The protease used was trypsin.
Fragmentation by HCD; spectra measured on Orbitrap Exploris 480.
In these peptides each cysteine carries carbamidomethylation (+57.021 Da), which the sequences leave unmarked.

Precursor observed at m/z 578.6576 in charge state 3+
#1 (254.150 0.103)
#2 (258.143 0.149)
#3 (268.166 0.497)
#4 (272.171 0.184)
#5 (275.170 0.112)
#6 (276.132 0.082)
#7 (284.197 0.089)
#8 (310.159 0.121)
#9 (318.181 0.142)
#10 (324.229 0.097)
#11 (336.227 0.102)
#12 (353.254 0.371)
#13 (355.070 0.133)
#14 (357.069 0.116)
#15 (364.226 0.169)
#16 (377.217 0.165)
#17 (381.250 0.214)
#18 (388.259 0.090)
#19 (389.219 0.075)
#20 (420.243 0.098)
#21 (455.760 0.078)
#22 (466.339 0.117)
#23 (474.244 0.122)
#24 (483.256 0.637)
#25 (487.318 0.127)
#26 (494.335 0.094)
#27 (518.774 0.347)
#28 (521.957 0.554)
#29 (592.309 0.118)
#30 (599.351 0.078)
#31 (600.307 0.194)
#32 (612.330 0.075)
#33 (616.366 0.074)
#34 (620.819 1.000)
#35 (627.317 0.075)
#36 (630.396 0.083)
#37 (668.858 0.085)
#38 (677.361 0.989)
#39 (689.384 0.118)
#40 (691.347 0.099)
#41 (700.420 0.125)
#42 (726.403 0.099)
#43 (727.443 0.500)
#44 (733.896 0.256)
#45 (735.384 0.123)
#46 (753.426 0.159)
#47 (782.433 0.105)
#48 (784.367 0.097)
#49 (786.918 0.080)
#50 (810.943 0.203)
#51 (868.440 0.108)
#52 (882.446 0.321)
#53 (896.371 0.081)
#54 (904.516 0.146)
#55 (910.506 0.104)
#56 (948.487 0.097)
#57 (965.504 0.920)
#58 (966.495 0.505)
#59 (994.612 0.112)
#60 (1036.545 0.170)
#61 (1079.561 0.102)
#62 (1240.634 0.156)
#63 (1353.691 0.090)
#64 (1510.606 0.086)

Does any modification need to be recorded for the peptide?
No reportable modification.

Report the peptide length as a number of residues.
Residues: 16.

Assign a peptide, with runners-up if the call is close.
LGPLLGFAPDHEVLQK
Conf.: 0.99
Alternative assignments: none found

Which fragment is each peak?
258.14	y2-NH3
268.17	b3
275.17	y2
276.13	int(GFA)
284.20	int(LLG)
318.18	int(LGF)
324.23	int(PLL)
353.25	a4
377.22	y6²⁺
381.25	b4
388.26	y3
389.22	int(LGFA)
466.34	a5
483.26	y8²⁺
487.32	y4
494.34	b5
518.77	y9²⁺
521.96	y14³⁺
592.31	y10²⁺
599.35	int(PLLGFA)
616.37	y5
620.82	y11²⁺
677.36	y12²⁺
733.90	y13²⁺
753.43	y6
782.43	y14²⁺
810.94	y15²⁺
948.49	y8-NH3
965.50	y8
1036.55	y9
1240.63	y11